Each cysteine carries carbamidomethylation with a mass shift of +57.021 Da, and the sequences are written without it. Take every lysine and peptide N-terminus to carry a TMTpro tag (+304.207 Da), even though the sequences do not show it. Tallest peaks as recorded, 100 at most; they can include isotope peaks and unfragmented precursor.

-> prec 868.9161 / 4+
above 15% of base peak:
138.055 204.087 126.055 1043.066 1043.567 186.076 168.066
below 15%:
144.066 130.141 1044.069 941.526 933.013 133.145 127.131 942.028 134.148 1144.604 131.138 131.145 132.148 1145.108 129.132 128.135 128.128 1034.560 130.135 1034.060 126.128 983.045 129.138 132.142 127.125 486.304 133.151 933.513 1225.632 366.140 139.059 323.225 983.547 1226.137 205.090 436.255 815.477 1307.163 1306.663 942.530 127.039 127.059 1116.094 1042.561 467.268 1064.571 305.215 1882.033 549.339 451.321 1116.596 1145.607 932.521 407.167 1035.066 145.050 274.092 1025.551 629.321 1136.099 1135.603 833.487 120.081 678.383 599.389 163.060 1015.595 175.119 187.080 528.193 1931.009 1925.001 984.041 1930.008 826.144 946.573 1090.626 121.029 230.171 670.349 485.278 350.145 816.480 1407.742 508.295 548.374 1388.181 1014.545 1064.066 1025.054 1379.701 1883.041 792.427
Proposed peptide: MIENGSLSFLPTLR with an N-glycan of about 1591 Da, composition not settled
Est. probability: 0.90
Peak annotations: 120.081 is immonium F; 126.128 is reporter; 127.125 is reporter; 127.131 is reporter; 128.128 is reporter; 128.135 is reporter; 129.132 is reporter; 129.138 is reporter; 130.135 is reporter; 130.141 is reporter; 131.138 is reporter; 131.145 is reporter; 132.142 is reporter; 132.148 is reporter; 133.145 is reporter; 133.151 is reporter; 134.148 is reporter; 138.055 is ox HexNAc fragment; 139.059 is ox HexNAc fragment isotope; 144.066 is ox HexNAc fragment; 168.066 is ox HexNAc-2H2O; 175.119 is y1; 186.076 is ox HexNAc-H2O; 187.080 is ox HexNAc-H2O isotope; 204.087 is ox HexNAc; 205.090 is ox HexNAc isotope; 305.215 is intact tag; 366.140 is ox HexHexNAc; 436.255 is b1; 486.304 is y4; 528.193 is ox Hex2HexNAc; 549.339 is b2; 599.389 is y5; 678.383 is b3; 792.427 is b4; 815.477 is y7-H2O; 816.480 is y7-H2O isotope; 833.487 is y7; 941.526 is Y0^2; 942.028 is Y0^2 isotope; 942.530 is Y0^2 2nd isotope; 946.573 is y8; 1015.595 is y9-H2O; 1043.066 is Y1^2; 1043.567 is Y1^2 isotope; 1044.069 is Y1^2 2nd isotope; 1090.626 is y10; 1116.094 is Y1+Fuc^2; 1116.596 is Y1+Fuc^2 isotope; 1144.604 is Y2^2; 1145.108 is Y2^2 isotope; 1145.607 is Y2^2 2nd isotope; 1225.632 is Y3^2; 1226.137 is Y3^2 isotope; 1306.663 is Y4^2; 1307.163 is Y4^2 isotope; 1882.033 is Y0; 1883.041 is Y0 isotope

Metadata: The analysed material came from Homo sapiens. Sample details: material: aortic valve leaflet; extract: guanidine HCl extract, glycopeptide enriched (HILIC-Z); multiplexed groups: control valve, noncalcified and calcified regions of diseased valve, pooled reference. The proteins were cleaved with trypsin. How were the spectra acquired? On Orbitrap Ascend, using HCD.